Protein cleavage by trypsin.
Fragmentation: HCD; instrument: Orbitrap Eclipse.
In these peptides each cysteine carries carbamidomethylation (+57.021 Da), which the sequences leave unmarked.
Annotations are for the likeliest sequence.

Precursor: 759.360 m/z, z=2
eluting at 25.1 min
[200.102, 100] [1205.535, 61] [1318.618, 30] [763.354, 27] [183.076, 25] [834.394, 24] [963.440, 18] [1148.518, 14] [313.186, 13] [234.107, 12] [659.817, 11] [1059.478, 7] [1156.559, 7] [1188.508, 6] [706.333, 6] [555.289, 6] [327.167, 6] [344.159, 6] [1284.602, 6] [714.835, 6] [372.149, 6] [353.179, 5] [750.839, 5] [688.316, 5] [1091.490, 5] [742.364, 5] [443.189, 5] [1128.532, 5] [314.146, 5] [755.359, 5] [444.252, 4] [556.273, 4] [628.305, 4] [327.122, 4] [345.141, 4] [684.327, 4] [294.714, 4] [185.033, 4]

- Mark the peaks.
  y_3 +SGA 234.107, y_7 706.333, y_8 +G 763.354, y_9 +A 834.394, y_10 +E 963.440, y_11 +Q 1091.490, y_12 +G 1148.518, y_13 +G 1205.535, y_14 +I 1318.618, y_14^2+ 659.817, b_2 +AQ 200.102, b_3 +I 313.186, b_6 +GGQ 555.289, b_7 +E 684.327, b_8 +A 755.359, b_12 1156.559, b_13 +Q 1284.602, b_15^2+ +SG 714.835, y_4-H2O 344.159, y_4-NH3 345.141, y_7-H2O 688.316, y_13-NH3 1188.508, b_2-NH3 183.076, b_4-NH3 353.179, precursor-NH3^2+ 750.839, internal-GGQE 372.149

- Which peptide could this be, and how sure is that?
  AQIGGQEAGKSEQSGA
Estimated confidence: 0.99

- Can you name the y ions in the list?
  y3, y7, y8, y9, y10, y11, y12, y13 and y14.

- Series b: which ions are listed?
  b2, b3, b6, b7, b8, b12, b13 and b15.

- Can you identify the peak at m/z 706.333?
  The ion y_7 accounts for m/z 706.333: the last 7 residues (KSEQSGA), charge 1+.

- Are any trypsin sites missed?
  1, C-terminal to K10.